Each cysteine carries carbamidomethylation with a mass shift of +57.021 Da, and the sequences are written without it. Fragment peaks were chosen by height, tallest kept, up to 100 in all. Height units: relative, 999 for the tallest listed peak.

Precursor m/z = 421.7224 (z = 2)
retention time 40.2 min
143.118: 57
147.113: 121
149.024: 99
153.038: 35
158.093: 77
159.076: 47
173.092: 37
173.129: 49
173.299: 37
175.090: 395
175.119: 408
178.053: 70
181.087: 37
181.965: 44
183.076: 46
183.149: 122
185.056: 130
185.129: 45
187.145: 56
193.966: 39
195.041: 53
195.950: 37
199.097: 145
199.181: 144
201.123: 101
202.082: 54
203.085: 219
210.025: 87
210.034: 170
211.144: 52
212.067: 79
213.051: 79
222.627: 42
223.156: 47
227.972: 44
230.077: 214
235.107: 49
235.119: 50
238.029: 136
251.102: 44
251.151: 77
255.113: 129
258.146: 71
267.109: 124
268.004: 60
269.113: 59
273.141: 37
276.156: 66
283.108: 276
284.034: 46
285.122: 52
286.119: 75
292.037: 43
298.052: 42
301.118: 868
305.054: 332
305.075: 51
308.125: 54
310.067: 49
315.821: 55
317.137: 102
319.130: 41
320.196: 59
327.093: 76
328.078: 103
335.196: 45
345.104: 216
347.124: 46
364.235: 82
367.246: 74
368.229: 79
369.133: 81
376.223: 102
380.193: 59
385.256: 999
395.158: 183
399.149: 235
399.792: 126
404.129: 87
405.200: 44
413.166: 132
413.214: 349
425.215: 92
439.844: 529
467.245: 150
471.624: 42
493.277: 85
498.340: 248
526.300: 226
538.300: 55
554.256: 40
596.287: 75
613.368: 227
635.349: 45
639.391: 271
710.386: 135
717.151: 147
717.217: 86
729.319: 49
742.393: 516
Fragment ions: 158.09 (y1-NH3+) | 175.12 (y1+) | 202.08 (a2+) | 212.07 (b2-H2O+) | 213.05 (b2-NH3+) | 230.08 (b2+) | 327.09 (b3-H2O+) | 328.08 (b3-NH3+) | 345.10 (b3+) | 367.25 (y3-H2O+) | 368.23 (y3-NH3+) | 385.26 (y3+) | 498.34 (y4+) | 613.37 (y5+) | 710.39 (y6-NH3+)
Suggested sequence: DNDIPIR
Probability correct: 85%
Not ruled out: other (15%)
Chemical formula: C35H59N11O13; Protein match: Cadherin-4 (Cdh4, P39038); Protein positions: 195-201; Measured neutral mass: 841.430 Da; Stretches of unproven order: D1-N2, P5-I6

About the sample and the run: Organism of origin: Mus musculus. 5 µL CSF digested with LysC/trypsin in ammonium bicarbonate with deoxycholate, reduced and alkylated, STAGE-tip C18 desalting; EASY-nLC 1000, 120 min gradient, Q Exactive HF, DDA and DIA; label-free quantification. Recorded for this sample: material: cerebrospinal fluid. Proteolysis was carried out with trypsin. Acquisition: HCD on Q Exactive HF.